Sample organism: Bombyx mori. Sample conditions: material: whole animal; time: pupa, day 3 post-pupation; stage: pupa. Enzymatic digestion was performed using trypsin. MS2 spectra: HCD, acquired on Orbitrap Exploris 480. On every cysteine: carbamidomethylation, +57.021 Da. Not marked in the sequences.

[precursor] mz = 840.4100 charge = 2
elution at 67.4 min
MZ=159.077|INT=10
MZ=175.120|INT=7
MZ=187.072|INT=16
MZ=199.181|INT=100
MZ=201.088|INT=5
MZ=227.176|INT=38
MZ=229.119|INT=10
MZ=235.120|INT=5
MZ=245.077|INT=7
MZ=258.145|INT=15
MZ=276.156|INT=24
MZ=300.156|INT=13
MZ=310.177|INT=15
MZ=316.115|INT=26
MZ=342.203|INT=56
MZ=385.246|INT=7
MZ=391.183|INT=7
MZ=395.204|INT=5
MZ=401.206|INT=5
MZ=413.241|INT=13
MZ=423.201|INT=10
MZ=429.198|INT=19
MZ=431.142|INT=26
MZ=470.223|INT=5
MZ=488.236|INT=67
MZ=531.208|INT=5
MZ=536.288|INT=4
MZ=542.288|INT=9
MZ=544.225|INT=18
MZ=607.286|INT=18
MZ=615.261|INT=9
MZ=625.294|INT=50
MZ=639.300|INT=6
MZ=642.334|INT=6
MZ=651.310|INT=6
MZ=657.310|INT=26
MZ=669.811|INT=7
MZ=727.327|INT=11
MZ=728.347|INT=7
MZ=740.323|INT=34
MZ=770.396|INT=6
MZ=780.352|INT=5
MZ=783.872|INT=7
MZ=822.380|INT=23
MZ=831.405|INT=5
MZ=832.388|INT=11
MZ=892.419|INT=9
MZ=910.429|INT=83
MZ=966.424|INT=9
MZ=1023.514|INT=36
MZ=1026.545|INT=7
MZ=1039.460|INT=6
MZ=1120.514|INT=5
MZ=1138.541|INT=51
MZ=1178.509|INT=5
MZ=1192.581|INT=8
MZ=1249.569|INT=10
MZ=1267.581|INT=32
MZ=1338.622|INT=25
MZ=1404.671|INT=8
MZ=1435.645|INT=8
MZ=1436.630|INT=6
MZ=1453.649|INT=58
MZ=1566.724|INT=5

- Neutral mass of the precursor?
  In daltons, 1678.805, from (m/z − 1.00728) × 2.

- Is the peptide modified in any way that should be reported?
  No, none.

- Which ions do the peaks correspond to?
  DA-28 internal = 159.077; DA internal = 187.072; a2 = 199.181; AE internal = 201.088; b2 = 227.176; LD internal = 229.119; HP internal = 235.120; ED internal = 245.077; y2-18 = 258.145; y2 = 276.156; LDA internal = 300.156; DAE internal = 316.115; b3 = 342.203; a4 = 385.246; y3 = 391.183; b4 = 413.241; AVDH internal = 423.201; LDAE internal = 429.198; DAED internal = 431.142; y4-18 = 470.223; y4 = 488.236; b5 = 542.288; y5-18 = 607.286; y5 = 625.294; b6-18 = 639.300; b6 = 657.310; y12^2+ = 669.811; y13^2+ = 727.327; y6 = 740.323; b7 = 770.396; y14^2+ = 783.872; prec-18^2+ = 831.405; y8-18 = 892.419; y8 = 910.429; y9 = 1023.514; y10 = 1138.541; b11 = 1192.581; y11-18 = 1249.569; y11 = 1267.581; y12 = 1338.622; b13 = 1404.671; y13-18 = 1435.645; y13-17 = 1436.630; y13 = 1453.649; y14 = 1566.724

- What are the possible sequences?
  - LLDAEDIAVDHPDEK: very high

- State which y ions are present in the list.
  y2, y3, y4, y5, y6, y8, y9, y10, y11, y12, y13 and y14.

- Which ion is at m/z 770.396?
  mz=770.396; ion=b7; description=the first 7 residues (LLDAEDI), charge 1+

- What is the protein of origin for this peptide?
  Spectrin beta chain (A0A8R2R021), residues 246 to 260 (shared; other genes: 10).

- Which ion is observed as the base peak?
  For m/z 199.181, the assignment is a2: the first 2 residues (LL), charge 1+, minus CO.